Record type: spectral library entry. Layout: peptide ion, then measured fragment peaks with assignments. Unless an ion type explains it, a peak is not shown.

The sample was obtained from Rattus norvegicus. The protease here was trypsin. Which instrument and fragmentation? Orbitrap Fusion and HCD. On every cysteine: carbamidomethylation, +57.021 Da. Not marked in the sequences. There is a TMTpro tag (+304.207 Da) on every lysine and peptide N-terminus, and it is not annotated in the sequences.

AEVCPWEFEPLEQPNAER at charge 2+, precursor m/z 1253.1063
(158.09, 5) (y1-17)
(175.12, 20) (y1)
(212.10, 9) (internal PN)
(256.14, 5) (internal PW-28)
(283.14, 5) (internal PNA)
(284.14, 10) (internal PW)
(305.21, 20) (cleaved tag)
(340.19, 6) (internal EPL)
(348.26, 26) (a1)
(376.25, 64) (b1)
(413.18, 13) (internal PWE)
(468.24, 7) (internal PLEQ)
(472.21, 8) (y4-17)
(477.30, 20) (a2)
(505.29, 100) (b2)
(569.27, 12) (y5-17)
(576.37, 16) (a3)
(586.29, 25) (y5)
(604.36, 41) (b3)
(696.34, 9) (y6-18)
(697.32, 12) (y6-17)
(714.35, 29) (y6)
(736.40, 20) (a4)
(764.39, 35) (b4)
(1053.53, 47) (y9)
(1182.57, 6) (y10)
(1329.64, 8) (y11)
(1741.81, 10) (y14)
Confidence: very strong, 99%

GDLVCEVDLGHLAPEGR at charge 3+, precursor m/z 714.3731
(158.09, 8) (y1-17)
(167.09, 15) (internal GH-28)
(169.10, 7) (internal AP)
(175.12, 20) (y1)
(195.09, 21) (internal GH)
(223.16, 9) (internal HL-28)
(227.10, 13) (internal PE)
(232.14, 75) (y2)
(251.15, 14) (internal HL)
(290.08, 26) (internal CE)
(305.21, 7) (cleaved tag)
(308.17, 23) (internal LGH)
(379.21, 10) (internal GHLA)
(389.15, 9) (internal VCE)
(390.21, 7) (y7^2)
(441.21, 18) (y4-17)
(458.24, 55) (y4)
(477.26, 87) (b2)
(504.18, 9) (internal CEVD)
(529.27, 75) (y5)
(562.35, 8) (a3)
(590.35, 100) (b3)
(642.36, 52) (y6)
(661.42, 14) (a4)
(689.42, 93) (b4)
(779.42, 13) (y7)
(836.44, 36) (y8)
(849.45, 14) (b5)
(949.52, 24) (y9)
(978.49, 23) (b6)
(1064.55, 17) (y10)
(1192.58, 17) (b8)
(1362.69, 9) (b10)
Confidence: very strong, 99%

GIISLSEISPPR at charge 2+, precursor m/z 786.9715
(158.09, 19) (y1-17)
(175.12, 78) (y1)
(255.15, 34) (y2-17)
(305.21, 48) (cleaved tag)
(352.20, 100) (y3-17)
(362.24, 72) (b1)
(369.22, 86) (y3)
(447.33, 33) (a2)
(456.26, 35) (y4)
(475.32, 65) (b2)
(569.34, 73) (y5)
(588.40, 42) (b3)
(675.44, 28) (b4)
(985.53, 28) (y9)
(1004.59, 26) (b7)
(1098.61, 28) (y10)
(1211.70, 15) (y11)
Confidence: very strong, 99%

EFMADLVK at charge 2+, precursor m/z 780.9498
(120.08, 25) (imm. F)
(305.21, 34) (cleaved tag)
(406.26, 19) (a1)
(434.26, 65) (b1)
(451.32, 100) (y1)
(550.39, 25) (y2)
(553.33, 8) (a2)
(581.33, 39) (b2)
(663.47, 30) (y3)
(684.37, 10) (a3)
(712.37, 31) (b3)
(778.50, 8) (y4)
(783.40, 16) (b4)
(849.53, 7) (y5)
(898.43, 72) (b5)
(1011.51, 29) (b6)
(1110.58, 11) (b7)
(1127.64, 8) (y7)
Confidence: very strong, 99%

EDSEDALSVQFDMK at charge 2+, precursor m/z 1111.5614
(305.21, 34) (cleaved tag)
(315.17, 8) (internal SVQ)
(406.26, 16) (a1)
(434.26, 35) (b1)
(451.32, 64) (y1)
(549.28, 79) (b2)
(582.36, 81) (y2)
(636.32, 13) (b3)
(697.39, 18) (y3)
(737.36, 10) (a4)
(765.36, 16) (b4)
(844.45, 29) (y4)
(880.39, 100) (b5)
(923.43, 7) (a6)
(951.42, 62) (b6)
(955.49, 12) (y5-17)
(972.51, 15) (y5)
(1036.51, 11) (a7)
(1046.49, 8) (b7-18)
(1064.51, 29) (b7)
(1071.58, 8) (y6)
(1133.53, 36) (b8-18)
(1151.53, 14) (b8)
(1158.61, 13) (y7)
(1232.60, 12) (b9-18)
(1342.73, 8) (y9)
(1378.67, 6) (b10)
Confidence: very strong, 99%

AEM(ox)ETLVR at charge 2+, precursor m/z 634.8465
(158.09, 19) (y1-17)
(175.12, 100) (y1)
(257.16, 15) (y2-17)
(305.21, 13) (cleaved tag)
(348.26, 11) (a1)
(376.25, 28) (b1)
(387.27, 16) (y3)
(477.30, 12) (a2)
(488.32, 50) (y4)
(505.29, 27) (b2)
(588.33, 12) (b3-64)
(602.85, 96) (precursor-64^2)
(617.36, 14) (y5)
(700.40, 32) (y6-64)
(717.37, 22) (b4-64)
(818.42, 24) (b5-64)
(931.51, 12) (b6-64)
Confidence: very strong, 99%